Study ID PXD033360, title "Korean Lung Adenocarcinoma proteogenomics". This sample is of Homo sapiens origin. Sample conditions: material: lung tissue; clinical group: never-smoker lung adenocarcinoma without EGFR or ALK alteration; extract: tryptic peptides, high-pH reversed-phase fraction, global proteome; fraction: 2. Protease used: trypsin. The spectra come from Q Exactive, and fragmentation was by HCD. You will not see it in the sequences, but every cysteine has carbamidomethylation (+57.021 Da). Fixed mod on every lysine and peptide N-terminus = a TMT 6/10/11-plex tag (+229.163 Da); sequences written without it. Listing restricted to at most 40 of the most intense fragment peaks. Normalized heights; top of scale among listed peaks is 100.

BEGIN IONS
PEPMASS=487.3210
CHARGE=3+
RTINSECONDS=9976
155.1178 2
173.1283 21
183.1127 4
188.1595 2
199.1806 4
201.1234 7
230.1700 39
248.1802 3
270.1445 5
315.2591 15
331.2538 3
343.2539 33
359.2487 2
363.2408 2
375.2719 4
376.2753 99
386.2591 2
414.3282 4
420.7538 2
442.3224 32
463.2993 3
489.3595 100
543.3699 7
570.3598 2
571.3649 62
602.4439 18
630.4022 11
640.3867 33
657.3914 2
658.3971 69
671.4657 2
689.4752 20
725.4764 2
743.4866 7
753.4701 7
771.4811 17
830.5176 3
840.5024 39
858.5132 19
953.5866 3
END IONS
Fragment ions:
173.13  internal SL-CO
183.11  internal SL-H2O
201.12  internal SL
230.17  tag ion
315.26  a1
343.25  b1
359.25  y1-NH3
376.28  y1
414.33  a2
442.32  b2
489.36  y2
543.37  a3
571.36  b3
602.44  y3
630.40  a4
640.39  b4-H2O
658.40  b4
671.47  y4-H2O
689.48  y4
743.49  a5
753.47  b5-H2O
771.48  b5
830.52  a6
840.50  b6-H2O
858.51  b6
953.59  b7-H2O
Sequences that fit: {"IVESLSLLK": 0.99}
Modifications: only the fixed ones
Calculated monoisotopic mass: 1458.9427 Da
Share of listed intensity explained: 95%
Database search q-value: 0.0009
Observed mass: 1458.941 Da
Stretches of unproven order: none